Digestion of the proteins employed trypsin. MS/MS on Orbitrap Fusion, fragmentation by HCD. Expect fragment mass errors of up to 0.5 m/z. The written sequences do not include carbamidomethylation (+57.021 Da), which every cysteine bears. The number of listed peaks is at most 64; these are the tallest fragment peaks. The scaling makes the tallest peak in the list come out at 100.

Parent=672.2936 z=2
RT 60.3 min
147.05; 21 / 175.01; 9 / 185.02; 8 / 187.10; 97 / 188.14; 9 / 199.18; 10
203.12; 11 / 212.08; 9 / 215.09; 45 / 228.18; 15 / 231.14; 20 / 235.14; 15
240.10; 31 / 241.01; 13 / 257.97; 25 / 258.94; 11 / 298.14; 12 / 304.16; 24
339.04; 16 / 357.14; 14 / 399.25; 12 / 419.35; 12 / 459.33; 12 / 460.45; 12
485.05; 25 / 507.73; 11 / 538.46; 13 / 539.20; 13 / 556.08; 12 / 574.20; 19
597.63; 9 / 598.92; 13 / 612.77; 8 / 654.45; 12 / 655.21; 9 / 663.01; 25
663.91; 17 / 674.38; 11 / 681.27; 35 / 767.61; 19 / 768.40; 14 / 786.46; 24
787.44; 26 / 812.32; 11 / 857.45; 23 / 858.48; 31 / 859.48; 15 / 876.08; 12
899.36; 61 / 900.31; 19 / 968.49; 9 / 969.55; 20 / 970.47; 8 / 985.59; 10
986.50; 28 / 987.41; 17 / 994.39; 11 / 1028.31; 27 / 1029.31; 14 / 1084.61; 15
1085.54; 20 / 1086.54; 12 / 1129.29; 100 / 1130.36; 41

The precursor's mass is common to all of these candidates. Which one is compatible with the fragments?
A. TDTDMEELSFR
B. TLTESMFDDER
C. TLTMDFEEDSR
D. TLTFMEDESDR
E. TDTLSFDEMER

B
Matched ions (b and y): 1 for A, 10 for B, 4 for C, 4 for D and 2 for E.

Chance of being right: 0.99
Peak assignments:
- 175.01: y1
- 187.10: a2
- 215.09: b2
- 298.14: b3-H2O
- 304.16: y2
- 681.27: y5
- 812.32: y6
- 899.36: y7
- 900.31: y7+i
- 1028.31: y8
- 1029.31: y8+i
- 1129.29: y9
- 1130.36: y9+i